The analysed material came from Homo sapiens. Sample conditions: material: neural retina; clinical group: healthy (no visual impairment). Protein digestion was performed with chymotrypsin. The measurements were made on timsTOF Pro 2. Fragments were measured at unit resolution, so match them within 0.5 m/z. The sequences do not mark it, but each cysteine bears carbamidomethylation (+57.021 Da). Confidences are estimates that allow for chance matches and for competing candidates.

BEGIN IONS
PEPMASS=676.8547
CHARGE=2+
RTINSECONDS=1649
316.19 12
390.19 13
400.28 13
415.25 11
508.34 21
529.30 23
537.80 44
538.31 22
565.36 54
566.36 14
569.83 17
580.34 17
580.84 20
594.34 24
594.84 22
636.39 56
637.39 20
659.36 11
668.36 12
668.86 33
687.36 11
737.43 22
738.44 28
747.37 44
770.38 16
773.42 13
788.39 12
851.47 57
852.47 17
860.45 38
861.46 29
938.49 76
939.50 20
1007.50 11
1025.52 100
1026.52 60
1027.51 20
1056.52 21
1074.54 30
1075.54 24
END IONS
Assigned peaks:
508.34: y(4)
565.36: y(5) +G
636.39: y(6) +A
737.43: y(7) +T
851.47: y(8) +N
938.49: y(9) +S
1025.52: y(10) +S
569.83: y(11)++ +I
415.25: b(4)
788.39: b(8)
1074.54: b(11) +GKT
537.80: b(11)++
594.34: b(12)++ +L
1007.50: y(10)-H2O
770.38: b(8)-H2O
1056.52: b(11)-H2O
566.36: y(5) M+1
637.39: y(6) M+1
852.47: y(8) M+1
939.50: y(9) M+1
1026.52: y(10) M+1
1075.54: b(11) M+1
Likeliest peptide: VDISSNTAGKTLF 0.99
Molecular formula: C59H97N15O21 | Mass error: -2.6 ppm | Matched intensity: 66% | Bonds covered: 10 of 12 | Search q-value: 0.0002 | Protein's organism: Homo sapiens | Measured neutral mass: 1351.695 Da